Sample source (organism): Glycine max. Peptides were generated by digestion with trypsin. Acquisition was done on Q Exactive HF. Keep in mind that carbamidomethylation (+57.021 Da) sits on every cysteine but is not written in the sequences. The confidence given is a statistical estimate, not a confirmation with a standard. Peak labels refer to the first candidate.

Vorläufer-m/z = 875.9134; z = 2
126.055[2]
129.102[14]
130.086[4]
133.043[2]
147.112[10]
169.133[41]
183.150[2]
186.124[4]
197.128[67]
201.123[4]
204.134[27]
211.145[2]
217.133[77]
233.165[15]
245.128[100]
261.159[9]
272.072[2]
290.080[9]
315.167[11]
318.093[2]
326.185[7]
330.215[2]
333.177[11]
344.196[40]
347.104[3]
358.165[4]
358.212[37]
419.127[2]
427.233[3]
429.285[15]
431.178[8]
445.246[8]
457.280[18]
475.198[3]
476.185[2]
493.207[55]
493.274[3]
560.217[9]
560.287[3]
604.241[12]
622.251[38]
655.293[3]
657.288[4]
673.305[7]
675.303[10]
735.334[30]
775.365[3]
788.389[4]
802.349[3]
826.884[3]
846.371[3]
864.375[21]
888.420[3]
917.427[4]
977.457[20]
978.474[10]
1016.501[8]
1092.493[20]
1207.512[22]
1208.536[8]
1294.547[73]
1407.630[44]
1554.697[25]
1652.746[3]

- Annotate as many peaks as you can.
  129.102 y1-H2O+; 130.086 y1-NH3+; 133.043 imm C(cam); 147.112 y1+; 169.133 a2+; 186.124 y2-H2O+; 197.128 b2+; 201.123 internal LS; 204.134 y2+; 217.133 internal PF-CO; 233.165 internal FL-CO; 245.128 internal PF; 261.159 internal FL; 272.072 internal EC-H2O; 290.080 internal EC; 315.167 y3-H2O+; 318.093 internal SDD; 326.185 b3-H2O+; 333.177 y3+; 344.196 b3+; 347.104 internal CEG; 358.212 internal PFL; 429.285 a4+; 431.178 internal LSDD; 445.246 internal PFLS; 457.280 b4+; 475.198 y4-H2O+; 476.185 y4-NH3+; 493.207 y4+; 604.241 y5-H2O+; 622.251 y5+; 675.303 internal PFLSDD; 735.334 y6+; 846.371 y7-H2O+; 864.375 y7+; 977.457 y8+; 1016.501 b9+; 1092.493 y9+; 1207.512 y10+; 1294.547 y11+; 1407.630 y12+; 1554.697 y13+

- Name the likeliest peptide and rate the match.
  1. VPFLSDDLELECEGK 99%

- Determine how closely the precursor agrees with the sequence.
  Against the calculated m/z of 875.9138, the error is -0.5 ppm.